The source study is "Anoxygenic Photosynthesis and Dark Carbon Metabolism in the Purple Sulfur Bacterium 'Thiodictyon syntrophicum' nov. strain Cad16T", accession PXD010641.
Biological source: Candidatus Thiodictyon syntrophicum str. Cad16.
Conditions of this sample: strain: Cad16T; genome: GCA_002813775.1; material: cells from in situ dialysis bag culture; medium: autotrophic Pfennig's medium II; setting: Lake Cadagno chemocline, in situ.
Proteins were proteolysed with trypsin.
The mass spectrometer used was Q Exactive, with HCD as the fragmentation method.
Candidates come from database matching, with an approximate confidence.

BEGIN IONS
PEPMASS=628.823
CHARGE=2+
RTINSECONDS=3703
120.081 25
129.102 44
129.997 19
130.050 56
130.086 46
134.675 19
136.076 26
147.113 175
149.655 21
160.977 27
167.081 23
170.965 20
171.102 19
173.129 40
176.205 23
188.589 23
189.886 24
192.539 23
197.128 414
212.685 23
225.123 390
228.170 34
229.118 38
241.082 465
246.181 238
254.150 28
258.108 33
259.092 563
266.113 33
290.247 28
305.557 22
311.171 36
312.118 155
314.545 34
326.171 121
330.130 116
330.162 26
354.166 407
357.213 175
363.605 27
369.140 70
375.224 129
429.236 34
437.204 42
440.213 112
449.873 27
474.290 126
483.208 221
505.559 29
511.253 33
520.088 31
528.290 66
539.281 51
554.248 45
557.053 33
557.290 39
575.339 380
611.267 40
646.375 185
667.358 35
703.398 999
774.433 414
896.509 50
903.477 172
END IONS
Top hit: (-17.03)-QLEEAGATVEVK
ID confidence: almost certain, 99%
Alternative assignments: none close
Intensity explained: 83%
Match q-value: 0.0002
Taxon: Candidatus Thiodictyon
Neutral mass: 1255.631 Da
Interpreted peaks: 147.11 [y1], 246.18 [y2], 375.22 [y3], 474.29 [y4], 575.34 [y5], 646.38 [y6], 703.40 [y7], 774.43 [y8], 903.48 [y9], 225.12 [b2], 354.17 [b3], 483.21 [b4], 554.25 [b5], 611.27 [b6], 129.10 [y1-H2O], 130.09 [y1-NH3], 228.17 [y2-H2O], 357.21 [y3-H2O], 197.13 [a2], 326.17 [a3], 229.12 [internal-VE], 241.08 [internal-EE-H2O], 258.11 [internal-EAG], 259.09 [internal-EE], 312.12 [internal-EEA-H2O], 330.13 [internal-EEA], 429.24 [internal-TVEV]